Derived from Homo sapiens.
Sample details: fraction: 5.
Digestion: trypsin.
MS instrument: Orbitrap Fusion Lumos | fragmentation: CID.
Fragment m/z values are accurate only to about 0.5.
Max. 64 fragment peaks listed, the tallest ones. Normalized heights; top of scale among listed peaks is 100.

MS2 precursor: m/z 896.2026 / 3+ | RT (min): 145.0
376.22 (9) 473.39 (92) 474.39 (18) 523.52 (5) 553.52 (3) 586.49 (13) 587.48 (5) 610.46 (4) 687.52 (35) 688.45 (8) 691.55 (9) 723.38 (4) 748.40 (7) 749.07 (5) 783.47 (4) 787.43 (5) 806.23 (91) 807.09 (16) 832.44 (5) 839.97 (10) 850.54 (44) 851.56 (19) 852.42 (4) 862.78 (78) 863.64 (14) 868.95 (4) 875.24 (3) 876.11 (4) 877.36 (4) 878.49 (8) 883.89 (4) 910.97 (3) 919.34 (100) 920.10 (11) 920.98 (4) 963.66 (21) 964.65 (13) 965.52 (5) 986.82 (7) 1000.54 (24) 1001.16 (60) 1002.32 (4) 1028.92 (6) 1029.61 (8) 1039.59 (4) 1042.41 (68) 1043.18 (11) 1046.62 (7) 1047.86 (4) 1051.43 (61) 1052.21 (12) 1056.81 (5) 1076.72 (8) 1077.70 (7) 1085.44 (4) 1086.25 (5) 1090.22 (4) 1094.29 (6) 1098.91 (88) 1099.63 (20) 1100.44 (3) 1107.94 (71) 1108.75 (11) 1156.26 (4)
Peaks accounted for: y_1 +K(tmt) 376.22; y_2 +P 473.39; y_3 +L 586.49; y_4 +T 687.52; y_5 +Y 850.54; y_6 +L 963.66; y_7 +I 1076.72; b_8++ 553.52; b_10++ +LY 691.55; b_12++ +ND 806.23; b_13++ +I 862.78; b_14++ +L 919.34; b_15++ +Y 1000.54; b_16++ +T 1051.43; b_17++ +L 1107.94; b_18++ +P 1156.26; b_17-H2O++ 1098.91; y_2 13C 474.39; y_3 13C 587.48; y_4 13C 688.45; y_5 13C 851.56; y_6 13C 964.65
Best candidate: (tmt)-LGRPLEPILYNDILYTLPK(tmt) (0.99)
Modified residues: a TMT 6/10/11-plex tag on the N-terminus and a TMT 6/10/11-plex tag on K19
Elemental formula: C122[13C]8H210N26[15N]2O32
Monoisotopic mass: 2685.5875 Da
Error: -0.6 ppm
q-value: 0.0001
Taxon: Homo sapiens
Order not fixed by the main ion series: L1-I8, L9-Y10, N11-D12